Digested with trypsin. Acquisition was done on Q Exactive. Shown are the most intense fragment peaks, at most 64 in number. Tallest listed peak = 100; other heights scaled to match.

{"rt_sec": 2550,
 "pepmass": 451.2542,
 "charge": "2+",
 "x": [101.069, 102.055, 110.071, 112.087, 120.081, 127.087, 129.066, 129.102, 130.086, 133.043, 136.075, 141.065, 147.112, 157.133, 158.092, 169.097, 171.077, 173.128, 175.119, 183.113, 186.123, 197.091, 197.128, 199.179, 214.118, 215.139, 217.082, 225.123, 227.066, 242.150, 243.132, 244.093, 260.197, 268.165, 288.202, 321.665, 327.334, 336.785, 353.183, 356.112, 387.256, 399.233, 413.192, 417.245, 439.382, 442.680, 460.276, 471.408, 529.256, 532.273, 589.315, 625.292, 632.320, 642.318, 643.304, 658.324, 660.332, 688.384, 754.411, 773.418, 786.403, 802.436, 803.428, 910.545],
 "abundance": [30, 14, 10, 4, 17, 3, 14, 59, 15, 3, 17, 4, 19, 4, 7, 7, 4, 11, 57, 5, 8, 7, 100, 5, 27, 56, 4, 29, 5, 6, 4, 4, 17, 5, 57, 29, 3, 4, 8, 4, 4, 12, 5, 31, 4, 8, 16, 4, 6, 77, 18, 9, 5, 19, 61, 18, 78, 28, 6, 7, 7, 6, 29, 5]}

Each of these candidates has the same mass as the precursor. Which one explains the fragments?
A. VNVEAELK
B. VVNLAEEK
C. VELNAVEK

Choice A, VNVEAELK.

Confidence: 99%
Matched peaks: y1-H2O 129.102 | y6 688.384 | b2 214.118 | y1 147.112 | b6 642.318 | y5 589.315 | y2 260.197 | y4 460.276 | y1-NH3 130.086 | immonium E 102.055 | a2 186.123 | b2-NH3 197.091 | y7 802.436